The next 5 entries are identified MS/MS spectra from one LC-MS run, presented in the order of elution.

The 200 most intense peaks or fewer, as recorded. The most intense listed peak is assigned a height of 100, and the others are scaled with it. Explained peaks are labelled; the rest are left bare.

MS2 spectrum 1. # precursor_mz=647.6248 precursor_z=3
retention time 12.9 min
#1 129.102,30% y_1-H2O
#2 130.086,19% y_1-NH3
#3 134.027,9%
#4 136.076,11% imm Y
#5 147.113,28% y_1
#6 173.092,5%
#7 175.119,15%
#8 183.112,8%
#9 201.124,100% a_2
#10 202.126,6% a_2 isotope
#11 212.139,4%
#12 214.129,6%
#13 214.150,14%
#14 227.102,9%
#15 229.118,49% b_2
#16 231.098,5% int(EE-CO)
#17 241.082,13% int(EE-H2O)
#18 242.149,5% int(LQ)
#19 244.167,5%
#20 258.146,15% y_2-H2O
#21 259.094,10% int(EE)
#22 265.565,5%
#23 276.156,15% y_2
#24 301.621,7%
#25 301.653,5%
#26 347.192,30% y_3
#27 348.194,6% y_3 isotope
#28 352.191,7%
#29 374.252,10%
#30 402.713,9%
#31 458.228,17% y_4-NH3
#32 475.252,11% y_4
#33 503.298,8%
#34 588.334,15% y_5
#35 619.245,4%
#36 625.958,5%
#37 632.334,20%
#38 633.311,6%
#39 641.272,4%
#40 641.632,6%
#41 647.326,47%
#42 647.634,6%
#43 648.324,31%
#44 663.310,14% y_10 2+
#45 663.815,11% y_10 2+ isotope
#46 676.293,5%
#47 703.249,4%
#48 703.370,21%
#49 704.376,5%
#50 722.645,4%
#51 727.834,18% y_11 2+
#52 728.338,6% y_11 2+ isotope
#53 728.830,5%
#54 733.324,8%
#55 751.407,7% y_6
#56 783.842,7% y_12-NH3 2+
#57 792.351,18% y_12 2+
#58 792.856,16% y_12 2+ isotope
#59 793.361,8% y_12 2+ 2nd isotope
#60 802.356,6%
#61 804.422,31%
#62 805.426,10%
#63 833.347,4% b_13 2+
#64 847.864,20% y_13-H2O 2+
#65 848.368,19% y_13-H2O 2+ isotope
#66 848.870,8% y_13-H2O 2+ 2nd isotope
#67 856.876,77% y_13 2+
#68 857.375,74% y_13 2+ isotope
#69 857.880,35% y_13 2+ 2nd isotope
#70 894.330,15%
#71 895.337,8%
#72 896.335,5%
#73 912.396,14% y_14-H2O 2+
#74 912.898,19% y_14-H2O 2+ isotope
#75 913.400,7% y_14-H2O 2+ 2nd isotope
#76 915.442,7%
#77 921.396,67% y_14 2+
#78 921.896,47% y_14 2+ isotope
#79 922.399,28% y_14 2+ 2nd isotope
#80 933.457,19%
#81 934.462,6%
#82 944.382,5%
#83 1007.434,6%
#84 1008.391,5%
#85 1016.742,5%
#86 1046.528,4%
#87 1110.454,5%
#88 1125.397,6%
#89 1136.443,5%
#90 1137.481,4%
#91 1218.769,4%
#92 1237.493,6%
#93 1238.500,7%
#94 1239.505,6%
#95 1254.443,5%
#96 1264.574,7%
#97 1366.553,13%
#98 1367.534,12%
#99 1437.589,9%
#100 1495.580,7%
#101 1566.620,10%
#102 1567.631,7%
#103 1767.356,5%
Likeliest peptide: VEEEEERC[+58.0055]QYLQAEK (0.90)

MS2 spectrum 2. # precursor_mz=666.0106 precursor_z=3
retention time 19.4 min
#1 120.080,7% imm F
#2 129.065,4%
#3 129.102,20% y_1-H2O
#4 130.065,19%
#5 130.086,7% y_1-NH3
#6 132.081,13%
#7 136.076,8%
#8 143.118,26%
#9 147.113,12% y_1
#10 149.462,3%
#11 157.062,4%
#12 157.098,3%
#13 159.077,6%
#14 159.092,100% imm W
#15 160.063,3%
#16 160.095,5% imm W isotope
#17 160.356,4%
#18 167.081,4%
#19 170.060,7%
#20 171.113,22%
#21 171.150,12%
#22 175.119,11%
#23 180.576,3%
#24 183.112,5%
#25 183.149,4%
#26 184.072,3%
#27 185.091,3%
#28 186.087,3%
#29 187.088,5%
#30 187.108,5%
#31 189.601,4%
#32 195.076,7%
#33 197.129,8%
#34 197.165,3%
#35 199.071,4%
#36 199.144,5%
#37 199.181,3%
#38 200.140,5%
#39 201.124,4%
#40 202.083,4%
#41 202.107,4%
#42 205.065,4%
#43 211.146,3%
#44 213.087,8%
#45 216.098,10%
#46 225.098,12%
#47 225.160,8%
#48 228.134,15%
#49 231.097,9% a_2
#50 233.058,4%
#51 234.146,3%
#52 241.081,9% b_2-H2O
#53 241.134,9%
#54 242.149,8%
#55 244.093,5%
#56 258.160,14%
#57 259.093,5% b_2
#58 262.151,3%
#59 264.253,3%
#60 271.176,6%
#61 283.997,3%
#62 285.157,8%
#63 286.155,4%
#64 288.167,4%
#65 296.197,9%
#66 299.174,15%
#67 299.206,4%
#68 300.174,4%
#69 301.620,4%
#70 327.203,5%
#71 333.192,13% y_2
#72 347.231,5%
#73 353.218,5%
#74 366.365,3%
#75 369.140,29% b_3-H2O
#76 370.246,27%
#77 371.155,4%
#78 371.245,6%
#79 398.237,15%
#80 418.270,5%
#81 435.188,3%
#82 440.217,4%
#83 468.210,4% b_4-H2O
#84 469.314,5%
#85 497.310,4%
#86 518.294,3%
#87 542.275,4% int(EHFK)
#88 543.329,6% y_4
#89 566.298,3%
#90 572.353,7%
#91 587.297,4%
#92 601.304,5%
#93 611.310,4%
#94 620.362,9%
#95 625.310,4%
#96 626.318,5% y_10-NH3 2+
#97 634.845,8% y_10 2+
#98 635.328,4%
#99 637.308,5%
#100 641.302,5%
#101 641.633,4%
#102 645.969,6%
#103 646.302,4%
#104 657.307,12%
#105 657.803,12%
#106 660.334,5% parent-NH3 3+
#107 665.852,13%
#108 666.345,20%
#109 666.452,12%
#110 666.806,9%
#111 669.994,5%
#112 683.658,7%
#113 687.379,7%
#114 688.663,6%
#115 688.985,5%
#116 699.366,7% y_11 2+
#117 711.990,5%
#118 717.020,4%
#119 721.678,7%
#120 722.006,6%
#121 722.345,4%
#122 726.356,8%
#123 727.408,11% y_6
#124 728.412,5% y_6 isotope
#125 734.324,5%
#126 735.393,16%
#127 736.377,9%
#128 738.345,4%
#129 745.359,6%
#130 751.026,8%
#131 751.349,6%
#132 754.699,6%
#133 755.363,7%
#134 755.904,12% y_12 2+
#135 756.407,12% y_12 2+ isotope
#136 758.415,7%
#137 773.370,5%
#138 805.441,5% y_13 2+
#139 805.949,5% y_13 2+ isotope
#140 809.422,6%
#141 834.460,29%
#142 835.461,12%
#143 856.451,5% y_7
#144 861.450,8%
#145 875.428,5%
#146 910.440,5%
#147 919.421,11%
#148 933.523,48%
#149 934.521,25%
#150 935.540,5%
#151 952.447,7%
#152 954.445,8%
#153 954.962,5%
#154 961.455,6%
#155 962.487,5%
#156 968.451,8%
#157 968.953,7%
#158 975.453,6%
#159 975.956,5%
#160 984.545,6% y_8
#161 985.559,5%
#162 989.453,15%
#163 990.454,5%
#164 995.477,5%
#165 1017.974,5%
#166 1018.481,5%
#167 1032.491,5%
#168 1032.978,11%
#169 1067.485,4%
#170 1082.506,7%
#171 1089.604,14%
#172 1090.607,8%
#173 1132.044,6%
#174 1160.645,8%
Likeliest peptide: EEQVLEHFKEPSPIWK (0.99)
Chemical formula: C93H138N22O27; Residues whose order the peaks leave open: H7-F8, P11-S12, P13-I14
Another precursor seems to contribute: GLAGVVVDTTAISK (2+, m/z 665.88): b_2 171.113, y_2 234.146, b_3 242.149, b_4 299.174, y_3 347.231, b_5 398.237, b_6 497.310, y_6 620.362, y_7 735.393, y_8 834.460, y_9 933.523, y_12 1160.645

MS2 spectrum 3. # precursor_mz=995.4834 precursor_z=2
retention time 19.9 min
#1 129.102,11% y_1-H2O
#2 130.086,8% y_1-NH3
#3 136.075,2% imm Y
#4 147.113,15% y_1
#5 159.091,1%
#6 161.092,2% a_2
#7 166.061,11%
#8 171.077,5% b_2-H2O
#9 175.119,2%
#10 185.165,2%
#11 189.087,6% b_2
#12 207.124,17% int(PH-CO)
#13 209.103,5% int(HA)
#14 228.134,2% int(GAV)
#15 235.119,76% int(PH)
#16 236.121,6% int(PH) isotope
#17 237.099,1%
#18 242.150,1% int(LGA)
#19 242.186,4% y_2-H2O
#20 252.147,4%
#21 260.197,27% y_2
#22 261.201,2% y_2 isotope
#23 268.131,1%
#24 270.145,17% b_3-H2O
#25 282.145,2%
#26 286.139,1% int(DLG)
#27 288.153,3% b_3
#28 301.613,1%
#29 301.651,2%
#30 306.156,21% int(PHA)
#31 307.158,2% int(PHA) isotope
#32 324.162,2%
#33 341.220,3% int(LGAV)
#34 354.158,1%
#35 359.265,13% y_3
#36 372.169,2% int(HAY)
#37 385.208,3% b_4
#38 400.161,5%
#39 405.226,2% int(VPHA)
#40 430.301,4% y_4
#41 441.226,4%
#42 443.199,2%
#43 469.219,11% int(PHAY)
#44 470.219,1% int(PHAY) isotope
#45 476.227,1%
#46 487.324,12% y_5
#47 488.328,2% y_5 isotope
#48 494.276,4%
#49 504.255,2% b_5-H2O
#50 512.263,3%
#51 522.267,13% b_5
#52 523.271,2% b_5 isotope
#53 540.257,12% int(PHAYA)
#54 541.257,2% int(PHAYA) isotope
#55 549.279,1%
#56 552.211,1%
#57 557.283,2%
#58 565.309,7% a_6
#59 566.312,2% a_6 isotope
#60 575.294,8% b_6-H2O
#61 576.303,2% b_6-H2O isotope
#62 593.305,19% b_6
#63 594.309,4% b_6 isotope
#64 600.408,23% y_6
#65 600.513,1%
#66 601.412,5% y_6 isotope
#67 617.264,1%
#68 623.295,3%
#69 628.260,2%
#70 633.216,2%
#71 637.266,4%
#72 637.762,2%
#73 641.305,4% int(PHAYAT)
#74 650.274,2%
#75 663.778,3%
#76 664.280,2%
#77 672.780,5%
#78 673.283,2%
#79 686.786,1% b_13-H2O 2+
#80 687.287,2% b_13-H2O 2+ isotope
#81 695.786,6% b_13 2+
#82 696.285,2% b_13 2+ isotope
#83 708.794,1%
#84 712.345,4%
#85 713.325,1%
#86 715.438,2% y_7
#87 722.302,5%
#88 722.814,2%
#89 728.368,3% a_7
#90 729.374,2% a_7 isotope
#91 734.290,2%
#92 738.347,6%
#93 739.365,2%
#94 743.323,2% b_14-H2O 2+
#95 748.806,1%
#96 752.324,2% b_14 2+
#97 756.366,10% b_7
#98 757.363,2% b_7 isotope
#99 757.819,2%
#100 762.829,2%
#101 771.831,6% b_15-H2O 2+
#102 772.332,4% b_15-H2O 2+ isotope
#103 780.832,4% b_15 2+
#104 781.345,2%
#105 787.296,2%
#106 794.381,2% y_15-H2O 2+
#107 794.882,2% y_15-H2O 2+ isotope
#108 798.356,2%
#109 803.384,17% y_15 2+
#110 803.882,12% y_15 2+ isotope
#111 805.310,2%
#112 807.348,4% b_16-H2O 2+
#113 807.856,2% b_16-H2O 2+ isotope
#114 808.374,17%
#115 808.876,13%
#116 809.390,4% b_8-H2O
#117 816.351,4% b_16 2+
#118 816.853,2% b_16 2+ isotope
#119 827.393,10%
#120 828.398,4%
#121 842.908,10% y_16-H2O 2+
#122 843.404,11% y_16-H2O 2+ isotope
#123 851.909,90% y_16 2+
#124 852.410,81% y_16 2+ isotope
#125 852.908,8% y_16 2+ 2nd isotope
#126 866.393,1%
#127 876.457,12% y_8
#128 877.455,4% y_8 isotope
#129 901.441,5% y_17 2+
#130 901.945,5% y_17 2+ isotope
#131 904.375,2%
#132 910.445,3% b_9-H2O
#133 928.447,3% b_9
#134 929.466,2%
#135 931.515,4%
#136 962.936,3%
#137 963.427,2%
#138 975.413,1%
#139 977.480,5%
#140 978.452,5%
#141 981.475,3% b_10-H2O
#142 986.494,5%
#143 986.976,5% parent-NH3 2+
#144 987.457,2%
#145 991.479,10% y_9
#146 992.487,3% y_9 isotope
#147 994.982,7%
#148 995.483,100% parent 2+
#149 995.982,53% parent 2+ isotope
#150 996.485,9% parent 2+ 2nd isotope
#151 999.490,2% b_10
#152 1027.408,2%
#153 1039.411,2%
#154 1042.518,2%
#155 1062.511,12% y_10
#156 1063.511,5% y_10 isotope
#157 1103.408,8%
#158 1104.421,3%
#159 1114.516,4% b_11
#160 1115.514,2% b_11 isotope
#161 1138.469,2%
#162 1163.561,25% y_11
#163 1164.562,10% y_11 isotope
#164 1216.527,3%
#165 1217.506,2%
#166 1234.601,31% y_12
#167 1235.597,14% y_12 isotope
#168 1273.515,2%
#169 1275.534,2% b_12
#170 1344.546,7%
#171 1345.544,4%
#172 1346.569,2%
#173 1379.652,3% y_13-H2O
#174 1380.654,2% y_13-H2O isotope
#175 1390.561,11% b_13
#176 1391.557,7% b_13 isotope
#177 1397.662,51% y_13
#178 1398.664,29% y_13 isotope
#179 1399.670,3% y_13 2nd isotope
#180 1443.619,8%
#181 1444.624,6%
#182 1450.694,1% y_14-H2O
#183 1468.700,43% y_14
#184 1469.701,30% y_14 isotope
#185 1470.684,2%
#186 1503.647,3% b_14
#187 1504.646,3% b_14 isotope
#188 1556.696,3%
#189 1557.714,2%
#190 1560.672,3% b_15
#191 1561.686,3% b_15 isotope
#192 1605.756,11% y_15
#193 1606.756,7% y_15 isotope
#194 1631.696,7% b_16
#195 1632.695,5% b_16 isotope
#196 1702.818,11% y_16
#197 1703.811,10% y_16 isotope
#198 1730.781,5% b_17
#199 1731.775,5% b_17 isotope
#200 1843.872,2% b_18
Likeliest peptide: STVPHAYATADC[+58.0055]DLGAVLK (0.90)

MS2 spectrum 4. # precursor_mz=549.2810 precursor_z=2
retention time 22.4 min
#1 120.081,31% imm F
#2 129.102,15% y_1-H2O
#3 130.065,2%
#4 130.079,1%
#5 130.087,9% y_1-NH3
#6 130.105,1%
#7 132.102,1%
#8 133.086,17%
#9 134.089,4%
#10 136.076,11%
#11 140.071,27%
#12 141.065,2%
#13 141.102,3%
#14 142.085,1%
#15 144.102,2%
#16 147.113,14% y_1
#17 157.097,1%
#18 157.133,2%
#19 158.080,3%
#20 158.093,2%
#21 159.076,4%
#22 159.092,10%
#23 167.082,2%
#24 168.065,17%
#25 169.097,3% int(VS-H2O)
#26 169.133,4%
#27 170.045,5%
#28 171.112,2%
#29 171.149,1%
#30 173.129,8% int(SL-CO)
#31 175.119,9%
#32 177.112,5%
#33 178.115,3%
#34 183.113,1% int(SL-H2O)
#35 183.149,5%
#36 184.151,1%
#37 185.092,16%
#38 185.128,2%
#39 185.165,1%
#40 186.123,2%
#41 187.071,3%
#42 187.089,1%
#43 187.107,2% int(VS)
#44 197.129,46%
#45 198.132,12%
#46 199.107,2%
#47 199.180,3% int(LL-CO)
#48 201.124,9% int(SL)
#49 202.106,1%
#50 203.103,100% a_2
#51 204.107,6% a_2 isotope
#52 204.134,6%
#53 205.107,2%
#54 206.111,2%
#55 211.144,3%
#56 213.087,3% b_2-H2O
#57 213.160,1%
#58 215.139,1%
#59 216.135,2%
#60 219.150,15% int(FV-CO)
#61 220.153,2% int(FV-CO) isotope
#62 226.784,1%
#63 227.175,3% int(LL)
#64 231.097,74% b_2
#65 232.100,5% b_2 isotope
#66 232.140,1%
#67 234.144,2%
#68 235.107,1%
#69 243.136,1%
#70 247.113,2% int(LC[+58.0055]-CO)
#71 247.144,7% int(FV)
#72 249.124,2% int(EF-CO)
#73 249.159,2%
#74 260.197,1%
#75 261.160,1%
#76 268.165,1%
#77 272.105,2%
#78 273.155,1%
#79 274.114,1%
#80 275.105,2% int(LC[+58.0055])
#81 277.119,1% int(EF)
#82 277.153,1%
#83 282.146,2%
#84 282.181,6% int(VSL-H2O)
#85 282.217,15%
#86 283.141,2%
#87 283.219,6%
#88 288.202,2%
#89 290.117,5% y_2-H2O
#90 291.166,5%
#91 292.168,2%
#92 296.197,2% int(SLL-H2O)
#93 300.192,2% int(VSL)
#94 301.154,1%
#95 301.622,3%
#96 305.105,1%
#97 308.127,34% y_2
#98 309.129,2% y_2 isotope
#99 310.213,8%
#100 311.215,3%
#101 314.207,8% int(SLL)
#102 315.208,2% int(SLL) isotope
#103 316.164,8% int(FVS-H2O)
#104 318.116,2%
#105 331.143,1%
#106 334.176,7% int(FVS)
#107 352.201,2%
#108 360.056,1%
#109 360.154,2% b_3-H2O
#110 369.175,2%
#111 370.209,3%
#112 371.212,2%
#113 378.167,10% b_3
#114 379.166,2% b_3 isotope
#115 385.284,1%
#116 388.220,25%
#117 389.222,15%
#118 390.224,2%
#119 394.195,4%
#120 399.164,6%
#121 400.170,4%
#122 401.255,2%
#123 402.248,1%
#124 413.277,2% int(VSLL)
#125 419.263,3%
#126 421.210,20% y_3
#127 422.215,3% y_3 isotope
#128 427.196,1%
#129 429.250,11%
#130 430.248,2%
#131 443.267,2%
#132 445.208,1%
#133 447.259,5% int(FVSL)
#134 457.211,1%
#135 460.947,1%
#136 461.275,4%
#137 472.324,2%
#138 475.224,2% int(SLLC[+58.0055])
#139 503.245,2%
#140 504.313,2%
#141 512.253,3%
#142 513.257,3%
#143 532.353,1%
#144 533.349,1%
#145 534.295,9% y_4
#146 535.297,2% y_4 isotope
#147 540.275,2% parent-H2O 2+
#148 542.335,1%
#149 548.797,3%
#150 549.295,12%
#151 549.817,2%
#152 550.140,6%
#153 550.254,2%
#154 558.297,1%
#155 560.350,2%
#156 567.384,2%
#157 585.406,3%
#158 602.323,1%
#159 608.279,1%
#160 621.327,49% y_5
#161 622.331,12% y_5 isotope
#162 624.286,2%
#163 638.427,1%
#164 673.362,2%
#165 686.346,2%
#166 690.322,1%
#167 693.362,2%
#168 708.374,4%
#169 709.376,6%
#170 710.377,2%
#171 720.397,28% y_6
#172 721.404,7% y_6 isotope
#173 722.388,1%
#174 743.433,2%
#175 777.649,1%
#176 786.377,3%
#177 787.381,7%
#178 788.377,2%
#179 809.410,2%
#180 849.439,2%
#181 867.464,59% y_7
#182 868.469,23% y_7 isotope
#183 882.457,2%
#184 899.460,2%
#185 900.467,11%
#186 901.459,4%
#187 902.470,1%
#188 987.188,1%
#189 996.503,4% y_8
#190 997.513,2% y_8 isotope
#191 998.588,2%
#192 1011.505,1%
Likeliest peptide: TEFVSLLC[+58.0055]K (0.90)

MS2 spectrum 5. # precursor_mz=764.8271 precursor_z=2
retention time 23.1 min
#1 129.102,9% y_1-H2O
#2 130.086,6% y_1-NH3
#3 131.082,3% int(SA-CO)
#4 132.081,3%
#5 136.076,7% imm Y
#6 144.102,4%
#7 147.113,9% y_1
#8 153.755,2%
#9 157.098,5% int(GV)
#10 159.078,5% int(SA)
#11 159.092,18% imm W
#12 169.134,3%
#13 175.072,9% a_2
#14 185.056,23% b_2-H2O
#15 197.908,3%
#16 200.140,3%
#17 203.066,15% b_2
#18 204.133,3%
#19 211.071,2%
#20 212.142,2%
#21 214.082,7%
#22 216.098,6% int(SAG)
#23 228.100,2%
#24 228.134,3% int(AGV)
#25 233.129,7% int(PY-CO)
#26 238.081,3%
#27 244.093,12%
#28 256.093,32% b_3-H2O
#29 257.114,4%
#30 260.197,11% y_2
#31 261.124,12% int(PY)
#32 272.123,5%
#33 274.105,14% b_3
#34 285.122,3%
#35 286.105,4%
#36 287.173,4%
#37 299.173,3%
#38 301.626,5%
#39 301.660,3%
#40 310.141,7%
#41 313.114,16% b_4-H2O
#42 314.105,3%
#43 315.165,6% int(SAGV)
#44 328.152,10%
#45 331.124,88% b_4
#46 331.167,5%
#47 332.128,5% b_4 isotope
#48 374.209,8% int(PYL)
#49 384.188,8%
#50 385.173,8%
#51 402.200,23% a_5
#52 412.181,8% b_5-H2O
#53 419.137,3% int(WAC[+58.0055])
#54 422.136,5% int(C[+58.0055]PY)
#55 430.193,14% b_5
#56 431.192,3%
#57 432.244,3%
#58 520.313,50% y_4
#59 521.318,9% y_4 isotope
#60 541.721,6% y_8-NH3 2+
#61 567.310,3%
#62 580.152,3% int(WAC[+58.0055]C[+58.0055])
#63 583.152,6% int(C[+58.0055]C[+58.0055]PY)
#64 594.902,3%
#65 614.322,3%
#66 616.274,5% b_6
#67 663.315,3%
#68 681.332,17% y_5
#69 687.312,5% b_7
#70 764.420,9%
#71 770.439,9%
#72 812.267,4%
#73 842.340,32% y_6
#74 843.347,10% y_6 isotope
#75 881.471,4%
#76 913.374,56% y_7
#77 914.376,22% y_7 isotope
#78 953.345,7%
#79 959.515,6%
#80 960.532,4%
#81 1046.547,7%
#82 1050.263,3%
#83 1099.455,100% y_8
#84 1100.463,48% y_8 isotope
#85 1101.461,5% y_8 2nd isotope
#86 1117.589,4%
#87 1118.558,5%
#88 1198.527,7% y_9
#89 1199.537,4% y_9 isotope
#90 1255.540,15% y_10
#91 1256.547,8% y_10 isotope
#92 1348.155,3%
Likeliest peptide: DSAGVWAC[+58.0055]C[+58.0055]PYLK (0.90)

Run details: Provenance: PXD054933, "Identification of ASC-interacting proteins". The sample material stems from Mus musculus. Immunoprecipitation-mass spectrometry with an anti-ASC antibody was used to find proteins that interact with ASC during NLRP3 inflammasome stimulation. Wild-type and Asc knockout mouse bone marrow-derived macrophages were stimulated with LPS and ATP. The knockout IP serves as the background control. Recorded for this sample: material: bone marrow-derived macrophages; genotype: Asc knockout; treatment: LPS plus ATP; dose: LPS 500 ng/mL, ATP 5 mM; extract: anti-ASC immunoprecipitation. The digestion used trypsin. Measured on Q Exactive HF (HCD).